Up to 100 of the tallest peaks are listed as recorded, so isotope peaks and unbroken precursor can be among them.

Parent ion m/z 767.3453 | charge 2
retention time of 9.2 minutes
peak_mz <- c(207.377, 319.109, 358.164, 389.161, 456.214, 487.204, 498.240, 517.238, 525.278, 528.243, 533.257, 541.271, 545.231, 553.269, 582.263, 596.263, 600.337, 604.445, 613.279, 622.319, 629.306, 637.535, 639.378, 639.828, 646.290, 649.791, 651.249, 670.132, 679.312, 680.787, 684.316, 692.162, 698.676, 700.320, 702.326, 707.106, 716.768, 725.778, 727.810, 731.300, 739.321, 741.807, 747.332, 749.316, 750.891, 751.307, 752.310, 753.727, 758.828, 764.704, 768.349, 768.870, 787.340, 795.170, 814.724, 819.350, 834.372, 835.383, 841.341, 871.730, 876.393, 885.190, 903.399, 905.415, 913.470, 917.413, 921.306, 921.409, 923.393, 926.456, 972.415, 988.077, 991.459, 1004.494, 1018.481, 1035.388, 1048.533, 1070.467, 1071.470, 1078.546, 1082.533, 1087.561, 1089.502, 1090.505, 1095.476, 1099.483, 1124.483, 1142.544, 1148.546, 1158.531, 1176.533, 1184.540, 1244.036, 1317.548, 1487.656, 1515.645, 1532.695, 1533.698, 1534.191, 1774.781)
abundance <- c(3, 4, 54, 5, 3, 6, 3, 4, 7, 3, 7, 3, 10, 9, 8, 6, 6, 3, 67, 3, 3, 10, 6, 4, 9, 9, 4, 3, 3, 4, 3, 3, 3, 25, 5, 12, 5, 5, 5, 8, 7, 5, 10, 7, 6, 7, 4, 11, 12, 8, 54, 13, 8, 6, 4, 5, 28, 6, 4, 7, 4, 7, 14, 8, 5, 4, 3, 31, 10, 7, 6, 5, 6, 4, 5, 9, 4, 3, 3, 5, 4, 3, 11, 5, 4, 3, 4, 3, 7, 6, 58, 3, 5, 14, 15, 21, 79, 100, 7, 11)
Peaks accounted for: y3 = 358.164 | y6 = 613.279 | y7 = 700.320 | y8 = 787.340 | b4 = 389.161 | b5 = 517.238 | b6 = 646.290 | b7 = 747.332 | b8 = 834.372 | b9 = 921.409 | b10 = 1018.481 | b11 = 1089.502 | b11++ = 545.231 | b12 = 1176.533 | y5-H2O = 498.240 | y6-NH3 = 596.263 | y12-NH3++ = 629.306 | b9-H2O = 903.399 | b12-H2O = 1158.531 | p-NH3++ = 758.828 | p = 1533.698 | b8 iso1 = 835.383 | b11 iso1 = 1090.505
Best candidate: TSAEKETSSPASPQN
Probability: 99%
Mods: none
Calculated monoisotopic mass: 1532.6954 Da
Mass error: -12.6 ppm
Share of listed intensity explained: 45%
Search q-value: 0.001
Precursor neutral mass: 1532.676 Da
Order not shown by the fragments: T1-E4, P13-N15

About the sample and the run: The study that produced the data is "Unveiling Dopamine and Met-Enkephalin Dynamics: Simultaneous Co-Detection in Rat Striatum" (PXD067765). Sample origin: Rattus norvegicus. Sample details: material: striatal slice releasate; extract: C18 microbead capture. The peptides were not produced by a protease digestion step. The spectra were recorded on timsTOF Pro 2.